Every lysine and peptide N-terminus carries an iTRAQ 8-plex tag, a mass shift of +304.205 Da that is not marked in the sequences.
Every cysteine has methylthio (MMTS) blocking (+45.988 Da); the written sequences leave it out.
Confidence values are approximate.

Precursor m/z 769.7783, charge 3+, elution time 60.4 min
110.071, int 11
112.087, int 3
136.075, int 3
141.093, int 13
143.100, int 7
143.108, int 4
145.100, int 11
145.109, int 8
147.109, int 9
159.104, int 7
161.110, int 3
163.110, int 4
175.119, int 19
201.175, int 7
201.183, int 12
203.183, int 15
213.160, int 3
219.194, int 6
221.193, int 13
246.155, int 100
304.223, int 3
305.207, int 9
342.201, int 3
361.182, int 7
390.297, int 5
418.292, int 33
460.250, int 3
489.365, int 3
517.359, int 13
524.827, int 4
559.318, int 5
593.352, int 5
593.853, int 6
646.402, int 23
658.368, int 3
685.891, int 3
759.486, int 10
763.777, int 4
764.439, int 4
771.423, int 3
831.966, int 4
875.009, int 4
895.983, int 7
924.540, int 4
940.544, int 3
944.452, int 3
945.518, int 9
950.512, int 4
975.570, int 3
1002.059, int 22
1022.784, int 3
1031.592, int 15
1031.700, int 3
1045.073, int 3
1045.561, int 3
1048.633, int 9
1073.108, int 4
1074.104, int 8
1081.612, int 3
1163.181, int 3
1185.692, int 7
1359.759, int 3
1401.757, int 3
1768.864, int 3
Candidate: LVELFSEHGKVVDAR (99%)
Modified residues: only the fixed ones
Formula: C90[13C]14H171N27[15N]2O29
Calculated monoisotopic mass: 2306.3208 Da
Error: -3.3 ppm
Bond coverage: 12 of 14
Order not fixed by the main ion series: S6-E7, G9-K10
Peak assignments: imm H 110.071 | imm R-NH3 112.087 | y1+ 175.119 | y2+ 246.155 | int(VEL) 342.201 | y3+ 361.182 | a1+ 390.297 | b1+ 418.292 | y4+ 460.250 | a2+ 489.365 | b2+ 517.359 | y7++ 524.827 | y5+ 559.318 | y8++ 593.352 | y8++ iso1 593.853 | b3+ 646.402 | b4+ 759.486 | precursor-H2O+++ 763.777 | b10++ 875.009 | y13++ 895.983 | b11++ 924.540 | y14++ 945.518 | b6-H2O+ 975.570 | b13++ 1031.592 | y7+ 1048.633 | y8+ 1185.692 | y10+ 1401.757

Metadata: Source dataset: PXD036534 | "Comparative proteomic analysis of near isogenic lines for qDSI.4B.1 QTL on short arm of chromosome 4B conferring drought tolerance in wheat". The sample comes from Triticum aestivum. For digestion, trypsin was used. MS instrument: Q Exactive HF.